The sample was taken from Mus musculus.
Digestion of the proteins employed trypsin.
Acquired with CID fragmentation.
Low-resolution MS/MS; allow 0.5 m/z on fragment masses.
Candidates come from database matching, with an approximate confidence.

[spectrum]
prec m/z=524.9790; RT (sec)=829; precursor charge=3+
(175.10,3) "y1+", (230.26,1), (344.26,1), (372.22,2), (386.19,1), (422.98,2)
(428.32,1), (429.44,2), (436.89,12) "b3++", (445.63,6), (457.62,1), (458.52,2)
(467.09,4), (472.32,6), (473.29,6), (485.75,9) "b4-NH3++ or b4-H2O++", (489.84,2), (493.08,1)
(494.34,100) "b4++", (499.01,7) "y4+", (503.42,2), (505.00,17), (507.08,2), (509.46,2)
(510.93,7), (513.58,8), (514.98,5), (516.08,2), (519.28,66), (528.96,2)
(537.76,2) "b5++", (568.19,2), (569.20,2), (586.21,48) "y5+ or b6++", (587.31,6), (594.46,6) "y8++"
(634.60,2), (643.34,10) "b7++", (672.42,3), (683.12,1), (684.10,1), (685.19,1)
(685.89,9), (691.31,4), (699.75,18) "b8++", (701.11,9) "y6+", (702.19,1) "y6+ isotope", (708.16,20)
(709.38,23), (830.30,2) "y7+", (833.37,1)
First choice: [TMT6plex]-RK[TMT6plex]EDSPNLR (prob. 0.99)
PTMs: a TMT 6/10/11-plex tag on the N-terminus and a TMT 6/10/11-plex tag on K2; Molecular formula: C61[13C]8H119N19[15N]2O20; Cleavages seen: 7 of 8; From protein: Glutathione S-transferase omega-1 (Gsto1, O09131); Protein's organism: Mus musculus; Observed mass: 1571.915 Da; Order taken from the database: P6-N7